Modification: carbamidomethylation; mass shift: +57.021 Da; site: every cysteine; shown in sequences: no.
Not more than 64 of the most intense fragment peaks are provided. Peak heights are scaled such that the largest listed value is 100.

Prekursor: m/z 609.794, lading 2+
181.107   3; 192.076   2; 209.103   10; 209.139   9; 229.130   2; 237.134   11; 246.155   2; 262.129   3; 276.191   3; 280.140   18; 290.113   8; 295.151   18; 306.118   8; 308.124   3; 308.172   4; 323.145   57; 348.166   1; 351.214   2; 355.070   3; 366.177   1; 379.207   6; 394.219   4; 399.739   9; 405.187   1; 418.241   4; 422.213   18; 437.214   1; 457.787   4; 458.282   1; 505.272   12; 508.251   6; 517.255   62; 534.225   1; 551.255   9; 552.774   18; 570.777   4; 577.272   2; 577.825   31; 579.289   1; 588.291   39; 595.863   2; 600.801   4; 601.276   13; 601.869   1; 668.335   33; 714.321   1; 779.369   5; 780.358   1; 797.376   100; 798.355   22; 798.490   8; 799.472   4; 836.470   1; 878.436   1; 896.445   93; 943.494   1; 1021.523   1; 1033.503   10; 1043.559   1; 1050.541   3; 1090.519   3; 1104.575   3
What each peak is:
* 181.107 = int AH-CO
* 209.103 = int AH
* 209.139 = int HV-CO
* 229.130 = y2-NH3
* 237.134 = int HV
* 246.155 = y2
* 295.151 = a3
* 308.172 = int AHV
* 323.145 = b3
* 348.166 = int HVE-H2O
* 366.177 = int HVE
* 394.219 = a4
* 418.241 = y4
* 422.213 = b4
* 437.214 = int AHVE
* 505.272 = y5
* 508.251 = y9-H2O(2+)
* 517.255 = y9(2+)
* 551.255 = b5
* 552.774 = y10(2+)
* 601.276 = p-NH3(2+)
* 668.335 = y6
* 714.321 = b6
* 779.369 = y7-H2O
* 797.376 = y7
* 878.436 = y8-H2O
* 896.445 = y8
* 1033.503 = y9
Peptide: [+43.0058]-AAHVEYSTAAR [0.99]
PTMs: carbamylation on the N-terminus | Formula: C51H79N17O18 | Theoretical neutral mass: 1217.5789 Da | Matched intensity: 71% | Cleavages seen: 8 of 10 | From protein: Elongation factor Tu, mitochondrial (TUFM, P49411)

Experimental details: In terms of species, the sample is from Homo sapiens. Recorded for this sample: strain: BT-474; material: cultured breast cancer cells; extract: full proteome, hydrophilic strong anion exchange fractionation; fraction: 7. Fragmentation used: HCD.